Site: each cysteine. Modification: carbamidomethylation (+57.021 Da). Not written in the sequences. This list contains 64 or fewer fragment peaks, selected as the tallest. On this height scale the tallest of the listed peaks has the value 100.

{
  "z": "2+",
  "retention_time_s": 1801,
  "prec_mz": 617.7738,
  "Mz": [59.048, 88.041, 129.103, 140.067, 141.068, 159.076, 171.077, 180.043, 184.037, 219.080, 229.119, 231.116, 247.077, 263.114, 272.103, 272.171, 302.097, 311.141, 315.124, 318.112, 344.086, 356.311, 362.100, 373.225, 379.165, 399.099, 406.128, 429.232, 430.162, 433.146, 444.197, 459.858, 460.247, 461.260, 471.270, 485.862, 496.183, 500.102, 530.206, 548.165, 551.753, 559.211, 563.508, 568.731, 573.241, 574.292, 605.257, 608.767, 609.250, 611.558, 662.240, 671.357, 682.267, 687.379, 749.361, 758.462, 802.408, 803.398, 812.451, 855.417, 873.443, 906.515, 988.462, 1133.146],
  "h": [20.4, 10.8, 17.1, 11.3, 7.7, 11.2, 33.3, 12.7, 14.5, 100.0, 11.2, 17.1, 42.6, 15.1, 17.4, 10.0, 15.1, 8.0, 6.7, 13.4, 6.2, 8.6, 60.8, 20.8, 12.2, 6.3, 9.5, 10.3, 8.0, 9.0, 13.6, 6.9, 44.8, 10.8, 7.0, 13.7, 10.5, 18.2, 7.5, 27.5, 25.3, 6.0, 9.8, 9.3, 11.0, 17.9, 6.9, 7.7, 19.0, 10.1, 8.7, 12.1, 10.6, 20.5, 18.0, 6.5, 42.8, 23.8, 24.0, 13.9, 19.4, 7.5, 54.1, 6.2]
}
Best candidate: DMDADLNSPTR
Confidence: very high
Modified residues: none
Chemical formula: C48H79N15O21S
Calculated mass: 1233.5296 Da
Precursor mass error: +2.8 ppm
Bonds covered: 7 of 10
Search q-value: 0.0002
From protein: Far upstream element-binding protein 2 (L484_019523, W9R3G4)
Assigned peaks:
88.041,a1
219.080,a2
229.119,int DL
247.077,b2
302.097,int DAD
318.112,int MDA
344.086,b3-H2O
362.100,b3
373.225,y3
433.146,b4
460.247,y4
548.165,b5
551.753,y10-NH3^2
574.292,y5
608.767,precursor-H2O^2
609.250,precursor-NH3^2
687.379,y6
802.408,y7
855.417,y8-H2O
873.443,y8
988.462,y9

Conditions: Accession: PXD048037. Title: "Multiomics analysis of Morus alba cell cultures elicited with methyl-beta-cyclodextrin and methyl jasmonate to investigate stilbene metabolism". Species of origin: Morus alba. Sample details: material: suspension culture cells; extract: total protein, phenol extraction, tryptic digest. The enzyme used for digestion was trypsin. Measured on 6550 iFunnel Q-TOF LC/MS (CID).